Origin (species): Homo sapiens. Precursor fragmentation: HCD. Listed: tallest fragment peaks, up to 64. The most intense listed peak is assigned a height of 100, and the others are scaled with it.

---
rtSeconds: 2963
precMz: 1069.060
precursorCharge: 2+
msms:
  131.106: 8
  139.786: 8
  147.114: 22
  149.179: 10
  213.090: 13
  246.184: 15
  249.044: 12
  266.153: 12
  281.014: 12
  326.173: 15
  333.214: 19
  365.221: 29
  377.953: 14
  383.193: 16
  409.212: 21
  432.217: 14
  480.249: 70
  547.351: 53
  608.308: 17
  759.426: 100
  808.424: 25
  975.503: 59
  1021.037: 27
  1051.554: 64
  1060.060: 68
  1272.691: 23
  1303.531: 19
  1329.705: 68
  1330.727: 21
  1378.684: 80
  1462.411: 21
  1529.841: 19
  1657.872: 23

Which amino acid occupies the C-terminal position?
Lysine, written K.

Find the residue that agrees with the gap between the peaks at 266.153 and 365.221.
Subtraction gives 99.068, which matches the residue mass of valine (V) (99.068).

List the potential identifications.
PPAVN[+0.9840]GASLGPSISEPDLTSVK
Assignment confidence: almost certain

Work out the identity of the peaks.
{"147.114": "y1", "213.090": "internal PD", "246.184": "y2", "266.153": "b3", "326.173": "internal PDL", "333.214": "y3", "365.221": "b4", "383.193": "internal PAVN[+0.9840]", "480.249": "b5", "547.351": "y5", "608.308": "b7", "759.426": "y7", "808.424": "b9", "975.503": "y9", "1060.060": "prec-H2O++", "1272.691": "y12", "1329.705": "y13", "1378.684": "b15", "1529.841": "y15", "1657.872": "y17"}

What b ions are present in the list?
b3, b4, b5, b7, b9 and b15.